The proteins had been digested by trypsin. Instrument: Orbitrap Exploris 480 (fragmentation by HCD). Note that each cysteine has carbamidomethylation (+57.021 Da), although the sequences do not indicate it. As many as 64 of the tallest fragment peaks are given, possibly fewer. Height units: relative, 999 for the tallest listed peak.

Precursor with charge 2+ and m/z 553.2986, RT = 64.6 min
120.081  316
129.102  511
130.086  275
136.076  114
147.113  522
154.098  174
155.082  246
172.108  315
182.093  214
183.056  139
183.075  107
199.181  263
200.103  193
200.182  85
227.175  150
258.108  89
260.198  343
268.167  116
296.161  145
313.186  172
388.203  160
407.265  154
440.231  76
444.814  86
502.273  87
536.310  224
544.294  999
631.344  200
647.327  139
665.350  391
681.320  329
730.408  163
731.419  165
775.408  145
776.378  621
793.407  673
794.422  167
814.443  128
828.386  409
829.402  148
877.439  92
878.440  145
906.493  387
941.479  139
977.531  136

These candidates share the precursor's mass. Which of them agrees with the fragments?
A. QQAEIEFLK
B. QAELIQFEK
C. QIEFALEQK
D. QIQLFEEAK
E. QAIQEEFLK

It's E: QAIQEEFLK. Matched b and y ions stand at 5 for A, 4 for B, 2 for C, 2 for D and 10 for E.

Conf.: 99%
Peak annotations:
m/z 544.294: precursor-H2O++
m/z 793.407: y6
m/z 776.378: y6-NH3
m/z 147.113: y1
m/z 129.102: y1-H2O
m/z 828.386: b7-H2O
m/z 665.350: y5
m/z 906.493: y7
m/z 260.198: y2
m/z 681.320: b6-H2O
m/z 120.081: imm F
m/z 172.108: a2
m/z 130.086: y1-NH3
m/z 536.310: y4
m/z 182.093: b2-H2O
m/z 200.103: b2
m/z 313.186: b3
m/z 388.203: y6-H2O++
m/z 407.265: y3
m/z 296.161: b3-NH3
m/z 941.479: b8-H2O
m/z 977.531: y8
m/z 183.075: b2-NH3
m/z 258.108: QE internal